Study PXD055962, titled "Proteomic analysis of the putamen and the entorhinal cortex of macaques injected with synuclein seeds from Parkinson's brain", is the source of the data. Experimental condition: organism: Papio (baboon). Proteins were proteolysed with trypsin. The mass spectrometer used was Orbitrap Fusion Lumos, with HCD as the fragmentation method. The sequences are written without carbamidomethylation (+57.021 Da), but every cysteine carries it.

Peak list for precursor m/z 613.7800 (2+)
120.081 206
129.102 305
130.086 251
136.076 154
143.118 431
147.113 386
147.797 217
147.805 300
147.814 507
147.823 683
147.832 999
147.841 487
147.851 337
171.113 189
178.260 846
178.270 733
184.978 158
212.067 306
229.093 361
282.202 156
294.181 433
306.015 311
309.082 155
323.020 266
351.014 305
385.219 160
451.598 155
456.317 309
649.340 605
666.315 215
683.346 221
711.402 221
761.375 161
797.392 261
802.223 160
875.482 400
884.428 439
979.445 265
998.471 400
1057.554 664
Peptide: NNNSNQNFFK
Confidence in the match: very strong
Mods: none
Theoretical neutral mass: 1225.5476 Da
Explained intensity: 25%
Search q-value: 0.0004
From protein: General vesicular transport factor p115 (USO1, A0A2I3LTI2)
Precursor neutral mass: 1225.545 Da
Order not fixed by the main ion series: Q6-F8
Matched peaks: 120.081 = immonium F, 129.102 = y1-H2O, 130.086 = y1-NH3, 147.113 = y1, 212.067 = b2-NH3, 229.093 = b2, 294.181 = y2, 683.346 = y5, 797.392 = y6, 884.428 = y7, 998.471 = y8